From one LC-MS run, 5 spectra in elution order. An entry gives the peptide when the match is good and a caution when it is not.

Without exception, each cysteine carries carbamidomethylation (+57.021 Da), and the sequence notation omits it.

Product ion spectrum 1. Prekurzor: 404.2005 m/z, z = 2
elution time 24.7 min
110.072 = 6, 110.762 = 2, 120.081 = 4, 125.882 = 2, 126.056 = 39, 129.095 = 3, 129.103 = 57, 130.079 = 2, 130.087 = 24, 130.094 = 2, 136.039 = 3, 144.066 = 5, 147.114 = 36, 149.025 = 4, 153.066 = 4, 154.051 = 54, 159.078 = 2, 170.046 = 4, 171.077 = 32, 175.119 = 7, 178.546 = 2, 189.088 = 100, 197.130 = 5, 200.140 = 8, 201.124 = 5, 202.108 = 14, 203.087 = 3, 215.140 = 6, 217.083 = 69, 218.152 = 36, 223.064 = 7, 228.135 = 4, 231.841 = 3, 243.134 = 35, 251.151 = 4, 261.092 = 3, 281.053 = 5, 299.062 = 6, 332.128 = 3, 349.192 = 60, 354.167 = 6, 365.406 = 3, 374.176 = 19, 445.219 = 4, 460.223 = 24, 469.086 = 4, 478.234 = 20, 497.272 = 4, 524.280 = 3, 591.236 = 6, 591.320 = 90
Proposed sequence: SEIEMAK
Confidence: 65%
Competing matches: SELEMAK (35%)
I/L variants: identical fragment masses.
Labelled peaks, taking the likeliest candidate:
110.072 = 6 ?, 110.762 = 2 ?, 120.081 = 4 ?, 125.882 = 2 ?, 126.056 = 39 ?, 129.095 = 3 ?, 129.103 = 57 y1-H2O, 130.079 = 2 ?, 130.087 = 24 y1-NH3, 130.094 = 2 ?, 136.039 = 3 ?, 144.066 = 5 ?, 147.114 = 36 y1, 149.025 = 4 ?, 153.066 = 4 ?, 154.051 = 54 ?, 159.078 = 2 ?, 170.046 = 4 ?, 171.077 = 32 ?, 175.119 = 7 ?, 178.546 = 2 ?, 189.088 = 100 a2, 197.130 = 5 ?, 200.140 = 8 y2-H2O, 201.124 = 5 y2-NH3, 202.108 = 14 ?, 203.087 = 3 MA internal, 215.140 = 6 EI-CO internal, 217.083 = 69 b2, 218.152 = 36 y2, 223.064 = 7 ?, 228.135 = 4 ?, 231.841 = 3 ?, 243.134 = 35 EI internal, 251.151 = 4 ?, 261.092 = 3 EM internal, 281.053 = 5 ?, 299.062 = 6 ?, 332.128 = 3 EMA internal, 349.192 = 60 y3, 354.167 = 6 ?, 365.406 = 3 ?, 374.176 = 19 IEM internal, 445.219 = 4 ?, 460.223 = 24 y4-H2O, 469.086 = 4 ?, 478.234 = 20 y4, 497.272 = 4 ?, 524.280 = 3 ?, 591.236 = 6 ?, 591.320 = 90 y5

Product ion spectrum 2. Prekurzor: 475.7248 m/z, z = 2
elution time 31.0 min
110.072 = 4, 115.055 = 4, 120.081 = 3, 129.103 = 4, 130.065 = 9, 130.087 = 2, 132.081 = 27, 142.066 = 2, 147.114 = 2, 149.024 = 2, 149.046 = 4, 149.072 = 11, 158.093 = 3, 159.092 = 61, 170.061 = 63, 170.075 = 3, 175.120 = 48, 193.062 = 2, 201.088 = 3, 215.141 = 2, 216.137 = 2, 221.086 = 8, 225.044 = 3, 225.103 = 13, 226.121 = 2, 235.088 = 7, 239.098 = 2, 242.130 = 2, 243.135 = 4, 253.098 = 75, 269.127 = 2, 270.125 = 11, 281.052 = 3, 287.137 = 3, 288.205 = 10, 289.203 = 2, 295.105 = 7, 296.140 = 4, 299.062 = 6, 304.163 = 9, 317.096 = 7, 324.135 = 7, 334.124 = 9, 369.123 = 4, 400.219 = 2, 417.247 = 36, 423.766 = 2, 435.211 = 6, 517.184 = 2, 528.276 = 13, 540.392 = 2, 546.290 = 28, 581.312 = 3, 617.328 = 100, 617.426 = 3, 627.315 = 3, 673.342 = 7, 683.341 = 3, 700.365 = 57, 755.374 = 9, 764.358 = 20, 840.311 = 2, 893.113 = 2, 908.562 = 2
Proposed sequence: WM(+15.99)AEIER
Confidence: 99%
Competing matches: nothing close
Chemical formula: C41H63N11O13S
Backbone bonds with an ion: 6 of 6
Labelled peaks:
110.072 = 4 ?, 115.055 = 4 ?, 120.081 = 3 ?, 129.103 = 4 ?, 130.065 = 9 ?, 130.087 = 2 ?, 132.081 = 27 ?, 142.066 = 2 ?, 147.114 = 2 ?, 149.024 = 2 ?, 149.046 = 4 ?, 149.072 = 11 ?, 158.093 = 3 y1-NH3, 159.092 = 61 Imm-W, 170.061 = 63 ?, 170.075 = 3 ?, 175.120 = 48 y1, 193.062 = 2 ?, 201.088 = 3 AE internal, 215.141 = 2 EI-CO internal, 216.137 = 2 ?, 221.086 = 8 ?, 225.044 = 3 ?, 225.103 = 13 ?, 226.121 = 2 ?, 235.088 = 7 ?, 239.098 = 2 ?, 242.130 = 2 ?, 243.135 = 4 EI internal, 253.098 = 75 ?, 269.127 = 2 ?, 270.125 = 11 b2-CH4SO, 281.052 = 3 ?, 287.137 = 3 y2-NH3, 288.205 = 10 ?, 289.203 = 2 ?, 295.105 = 7 ?, 296.140 = 4 ?, 299.062 = 6 ?, 304.163 = 9 y2, 317.096 = 7 ?, 324.135 = 7 ?, 334.124 = 9 b2, 369.123 = 4 ?, 400.219 = 2 y3-NH3, 417.247 = 36 y3, 423.766 = 2 ?, 435.211 = 6 ?, 517.184 = 2 ?, 528.276 = 13 y4-H2O, 540.392 = 2 ?, 546.290 = 28 y4, 581.312 = 3 ?, 617.328 = 100 y5, 617.426 = 3 ?, 627.315 = 3 ?, 673.342 = 7 ?, 683.341 = 3 ?, 700.365 = 57 y6-CH4SO, 755.374 = 9 ?, 764.358 = 20 y6, 840.311 = 2 ?, 893.113 = 2 ?, 908.562 = 2 ?

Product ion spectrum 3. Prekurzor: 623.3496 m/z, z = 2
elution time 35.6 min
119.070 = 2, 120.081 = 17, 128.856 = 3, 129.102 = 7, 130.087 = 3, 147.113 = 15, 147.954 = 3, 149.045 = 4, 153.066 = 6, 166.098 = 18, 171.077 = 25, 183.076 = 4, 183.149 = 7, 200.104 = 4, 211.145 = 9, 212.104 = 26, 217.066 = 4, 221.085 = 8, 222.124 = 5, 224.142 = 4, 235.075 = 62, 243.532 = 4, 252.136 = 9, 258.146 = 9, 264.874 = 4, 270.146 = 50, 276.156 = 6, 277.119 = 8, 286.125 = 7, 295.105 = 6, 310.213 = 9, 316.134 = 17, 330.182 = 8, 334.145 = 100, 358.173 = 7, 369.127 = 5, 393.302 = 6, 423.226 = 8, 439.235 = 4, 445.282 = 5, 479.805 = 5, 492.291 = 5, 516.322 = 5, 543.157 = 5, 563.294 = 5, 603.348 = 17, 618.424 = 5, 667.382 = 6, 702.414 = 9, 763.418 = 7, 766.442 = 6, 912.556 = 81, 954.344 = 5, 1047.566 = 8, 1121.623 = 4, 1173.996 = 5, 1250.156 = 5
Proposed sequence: M(+15.99)SVPIVSAQAVK
Confidence: 99%
Competing matches: nothing close
Chemical formula: C54H96N14O17S
Backbone bonds with an ion: 7 of 11
Labelled peaks:
119.070 = 2 ?, 120.081 = 17 ?, 128.856 = 3 ?, 129.102 = 7 y1-H2O, 130.087 = 3 y1-NH3, 147.113 = 15 y1, 147.954 = 3 ?, 149.045 = 4 ?, 153.066 = 6 ?, 166.098 = 18 ?, 171.077 = 25 b2-CH4SO, 183.076 = 4 ?, 183.149 = 7 PI-CO internal, 200.104 = 4 AQ internal, 211.145 = 9 PI internal, 212.104 = 26 ?, 217.066 = 4 b2-H2O, 221.085 = 8 ?, 222.124 = 5 ?, 224.142 = 4 ?, 235.075 = 62 b2, 243.532 = 4 ?, 252.136 = 9 ?, 258.146 = 9 VSA internal, 264.874 = 4 ?, 270.146 = 50 b3-CH4SO, 276.156 = 6 ?, 277.119 = 8 ?, 286.125 = 7 ?, 295.105 = 6 ?, 310.213 = 9 VPI internal, 316.134 = 17 b3-H2O, 330.182 = 8 ?, 334.145 = 100 b3, 358.173 = 7 SAQA internal, 369.127 = 5 ?, 393.302 = 6 ?, 423.226 = 8 ?, 439.235 = 4 ?, 445.282 = 5 y4, 479.805 = 5 ?, 492.291 = 5 ?, 516.322 = 5 y5, 543.157 = 5 ?, 563.294 = 5 ?, 603.348 = 17 y6, 618.424 = 5 ?, 667.382 = 6 ?, 702.414 = 9 y7, 763.418 = 7 ?, 766.442 = 6 ?, 912.556 = 81 y9, 954.344 = 5 ?, 1047.566 = 8 ?, 1121.623 = 4 ?, 1173.996 = 5 ?, 1250.156 = 5 ?

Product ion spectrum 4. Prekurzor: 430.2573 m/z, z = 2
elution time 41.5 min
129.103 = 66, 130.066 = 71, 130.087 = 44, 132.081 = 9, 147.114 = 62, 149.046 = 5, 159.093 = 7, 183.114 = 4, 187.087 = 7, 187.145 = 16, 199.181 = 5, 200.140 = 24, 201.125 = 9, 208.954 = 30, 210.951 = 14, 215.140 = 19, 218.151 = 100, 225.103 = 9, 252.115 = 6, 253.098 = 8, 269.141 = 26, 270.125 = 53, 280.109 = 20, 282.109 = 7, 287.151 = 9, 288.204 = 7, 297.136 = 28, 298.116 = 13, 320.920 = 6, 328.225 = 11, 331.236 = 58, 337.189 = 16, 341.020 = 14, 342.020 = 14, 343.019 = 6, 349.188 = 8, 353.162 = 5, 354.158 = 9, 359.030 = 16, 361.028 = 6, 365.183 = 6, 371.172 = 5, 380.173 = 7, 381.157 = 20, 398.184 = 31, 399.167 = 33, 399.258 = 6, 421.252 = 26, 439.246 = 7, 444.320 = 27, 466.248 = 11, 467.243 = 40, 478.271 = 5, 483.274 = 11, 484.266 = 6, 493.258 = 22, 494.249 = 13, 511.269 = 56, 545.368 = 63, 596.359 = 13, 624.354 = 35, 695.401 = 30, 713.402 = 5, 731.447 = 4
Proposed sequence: QWTLIAK
Confidence: 99%
Competing matches: nothing close
Chemical formula: C41H66N10O10
Backbone bonds with an ion: 6 of 6
Labelled peaks:
129.103 = 66 y1-H2O, 130.066 = 71 ?, 130.087 = 44 y1-NH3, 132.081 = 9 ?, 147.114 = 62 y1, 149.046 = 5 ?, 159.093 = 7 Imm-W, 183.114 = 4 ?, 187.087 = 7 ?, 187.145 = 16 TL-CO internal, 199.181 = 5 ?, 200.140 = 24 y2-H2O, 201.125 = 9 y2-NH3, 208.954 = 30 ?, 210.951 = 14 ?, 215.140 = 19 TL internal, 218.151 = 100 y2, 225.103 = 9 ?, 252.115 = 6 ?, 253.098 = 8 ?, 269.141 = 26 ?, 270.125 = 53 ?, 280.109 = 20 ?, 282.109 = 7 ?, 287.151 = 9 a2, 288.204 = 7 ?, 297.136 = 28 b2-H2O, 298.116 = 13 b2-NH3, 320.920 = 6 ?, 328.225 = 11 TLI internal, 331.236 = 58 y3, 337.189 = 16 ?, 341.020 = 14 ?, 342.020 = 14 ?, 343.019 = 6 ?, 349.188 = 8 ?, 353.162 = 5 ?, 354.158 = 9 ?, 359.030 = 16 ?, 361.028 = 6 ?, 365.183 = 6 ?, 371.172 = 5 ?, 380.173 = 7 ?, 381.157 = 20 ?, 398.184 = 31 b3-H2O, 399.167 = 33 b3-NH3, 399.258 = 6 ?, 421.252 = 26 parent-H2O²⁺, 439.246 = 7 ?, 444.320 = 27 y4, 466.248 = 11 ?, 467.243 = 40 ?, 478.271 = 5 ?, 483.274 = 11 ?, 484.266 = 6 ?, 493.258 = 22 ?, 494.249 = 13 ?, 511.269 = 56 b4-H2O, 545.368 = 63 y5, 596.359 = 13 ?, 624.354 = 35 b5-H2O, 695.401 = 30 ?, 713.402 = 5 b6, 731.447 = 4 y6

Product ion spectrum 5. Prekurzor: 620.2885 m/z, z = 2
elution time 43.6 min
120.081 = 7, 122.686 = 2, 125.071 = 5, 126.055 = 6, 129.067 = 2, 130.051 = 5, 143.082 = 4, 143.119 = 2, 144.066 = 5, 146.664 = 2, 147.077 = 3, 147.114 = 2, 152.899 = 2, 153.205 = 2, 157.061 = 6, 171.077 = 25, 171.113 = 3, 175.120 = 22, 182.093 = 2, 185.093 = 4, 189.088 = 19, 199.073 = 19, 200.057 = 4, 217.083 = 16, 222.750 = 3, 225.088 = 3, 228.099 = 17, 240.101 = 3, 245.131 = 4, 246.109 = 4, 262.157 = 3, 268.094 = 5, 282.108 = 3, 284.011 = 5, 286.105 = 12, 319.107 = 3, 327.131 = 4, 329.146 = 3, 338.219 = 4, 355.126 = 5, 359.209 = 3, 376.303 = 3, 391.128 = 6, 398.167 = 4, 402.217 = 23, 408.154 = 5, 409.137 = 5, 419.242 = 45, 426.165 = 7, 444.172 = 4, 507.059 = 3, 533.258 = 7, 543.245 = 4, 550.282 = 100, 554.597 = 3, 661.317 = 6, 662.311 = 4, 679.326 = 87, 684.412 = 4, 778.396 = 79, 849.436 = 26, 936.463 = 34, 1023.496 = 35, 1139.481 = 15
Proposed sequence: N(+0.98)TSSAVEMPFR
Confidence: 99%
Competing matches: nothing close
Chemical formula: C52H82N14O19S
Backbone bonds with an ion: 8 of 10
Labelled peaks:
120.081 = 7 Imm-F, 122.686 = 2 ?, 125.071 = 5 ?, 126.055 = 6 ?, 129.067 = 2 ?, 130.051 = 5 ?, 143.082 = 4 ?, 143.119 = 2 AV-CO internal, 144.066 = 5 ?, 146.664 = 2 ?, 147.077 = 3 ?, 147.114 = 2 ?, 152.899 = 2 ?, 153.205 = 2 ?, 157.061 = 6 ?, 171.077 = 25 ?, 171.113 = 3 AV internal, 175.120 = 22 y1, 182.093 = 2 ?, 185.093 = 4 ?, 189.088 = 19 a2, 199.073 = 19 b2-H2O, 200.057 = 4 b2-NH3, 217.083 = 16 b2, 222.750 = 3 ?, 225.088 = 3 ?, 228.099 = 17 SSA-H2O internal, 240.101 = 3 ?, 245.131 = 4 PF internal, 246.109 = 4 SSA internal, 262.157 = 3 ?, 268.094 = 5 ?, 282.108 = 3 ?, 284.011 = 5 ?, 286.105 = 12 b3-H2O, 319.107 = 3 ?, 327.131 = 4 ?, 329.146 = 3 ?, 338.219 = 4 ?, 355.126 = 5 ?, 359.209 = 3 ?, 376.303 = 3 ?, 391.128 = 6 ?, 398.167 = 4 ?, 402.217 = 23 y3-NH3, 408.154 = 5 ?, 409.137 = 5 ?, 419.242 = 45 y3, 426.165 = 7 ?, 444.172 = 4 b5-H2O, 507.059 = 3 ?, 533.258 = 7 y4-NH3, 543.245 = 4 b6-H2O, 550.282 = 100 y4, 554.597 = 3 ?, 661.317 = 6 y5-H2O, 662.311 = 4 ?, 679.326 = 87 y5, 684.412 = 4 ?, 778.396 = 79 y6, 849.436 = 26 y7, 936.463 = 34 y8, 1023.496 = 35 y9, 1139.481 = 15 ?

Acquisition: Species: Homo sapiens. Proteins were cut into peptides with trypsin. How were the ions fragmented? By HCD.